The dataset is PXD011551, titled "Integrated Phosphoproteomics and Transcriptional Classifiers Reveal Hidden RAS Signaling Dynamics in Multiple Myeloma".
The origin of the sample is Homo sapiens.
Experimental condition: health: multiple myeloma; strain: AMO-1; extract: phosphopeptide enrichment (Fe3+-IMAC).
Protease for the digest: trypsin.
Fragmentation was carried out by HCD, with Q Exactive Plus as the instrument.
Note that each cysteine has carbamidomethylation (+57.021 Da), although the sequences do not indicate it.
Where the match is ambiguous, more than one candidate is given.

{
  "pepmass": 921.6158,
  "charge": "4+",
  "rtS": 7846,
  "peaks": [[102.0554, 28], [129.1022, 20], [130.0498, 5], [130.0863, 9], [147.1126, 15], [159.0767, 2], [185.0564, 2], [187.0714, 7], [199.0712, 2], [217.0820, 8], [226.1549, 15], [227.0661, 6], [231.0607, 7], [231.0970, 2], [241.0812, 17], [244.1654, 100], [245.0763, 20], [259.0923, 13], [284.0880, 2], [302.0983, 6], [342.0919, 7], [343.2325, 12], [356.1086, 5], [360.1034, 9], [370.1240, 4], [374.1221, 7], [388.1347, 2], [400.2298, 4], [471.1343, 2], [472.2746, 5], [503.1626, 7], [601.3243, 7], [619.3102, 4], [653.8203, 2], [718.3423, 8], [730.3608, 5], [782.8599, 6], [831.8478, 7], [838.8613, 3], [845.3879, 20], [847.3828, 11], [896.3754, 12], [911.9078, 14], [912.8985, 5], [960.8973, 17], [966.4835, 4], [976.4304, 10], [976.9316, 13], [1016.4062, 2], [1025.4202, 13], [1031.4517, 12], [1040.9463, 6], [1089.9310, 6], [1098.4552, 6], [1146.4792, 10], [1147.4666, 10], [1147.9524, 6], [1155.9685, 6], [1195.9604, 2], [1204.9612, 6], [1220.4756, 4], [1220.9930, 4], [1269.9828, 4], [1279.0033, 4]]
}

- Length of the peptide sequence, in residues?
  A total of 31 residues.

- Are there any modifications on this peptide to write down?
  Yes, the following: phosphorylation on S12.

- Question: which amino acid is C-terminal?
  Lysine (K)

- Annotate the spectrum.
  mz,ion
147.11,y1
244.17,y2
343.23,y3
472.27,y4
601.32,y5
730.36,y6
845.39,y7
1031.45,y9
1146.48,y10
966.48,b9
619.31,b11(2+)
831.85,b14(2+)
896.38,b15(2+)
960.90,b16(2+)
1025.42,b17(2+)
1089.93,b18(2+)
1147.47,b19(2+)
1204.96,b20(2+)
129.10,y1-H2O
130.09,y1-NH3
226.15,y2-H2O
653.82,b12-H3PO4(2+)
718.34,b13-H3PO4(2+)
782.86,b14-H3PO4(2+)
847.38,b15-H3PO4(2+)
911.91,b16-H3PO4(2+)
976.43,b17-H3PO4(2+)
1016.41,b17-H2O(2+)
1040.95,b18-H3PO4(2+)
1098.46,b19-H3PO4(2+)
1155.97,b20-H3PO4(2+)
1195.96,b20-H2O(2+)
159.08,GE-CO internal
187.07,GE internal
217.08,ED-CO internal
227.07,ED-H2O internal
231.06,DD internal
231.10,EE-CO internal
241.08,EE-H2O internal
245.08,ED internal
259.09,EE internal
284.09,EDG-H2O internal
302.10,EDG internal
342.09,EDD-H2O internal
356.11,EED-H2O internal
360.10,EDD internal
370.12,EEE-H2O internal
374.12,EED internal
388.13,EEE internal
503.16,EEED internal
102.06,immonium E
976.93,b17-H3PO4(2+) M+1

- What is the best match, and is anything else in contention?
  {"KGPPTQELDRDS[Phospho]EEEEEEDDEDGEDEEEVPK": "highly likely, 95%"}

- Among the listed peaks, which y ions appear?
  y1, y2, y3, y4, y5, y6, y7, y9 and y10.

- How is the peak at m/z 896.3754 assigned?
  The signal at m/z 896.3754 is annotated b15(2+): the first 15 residues (KGPPTQELDRDSEEE), charge 2+.

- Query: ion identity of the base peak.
  The signal at m/z 244.1654 corresponds to y2, namely the last 2 residues (PK), charge 1+.

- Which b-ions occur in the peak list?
  b9, b11, b14, b15, b16, b17, b18, b19 and b20.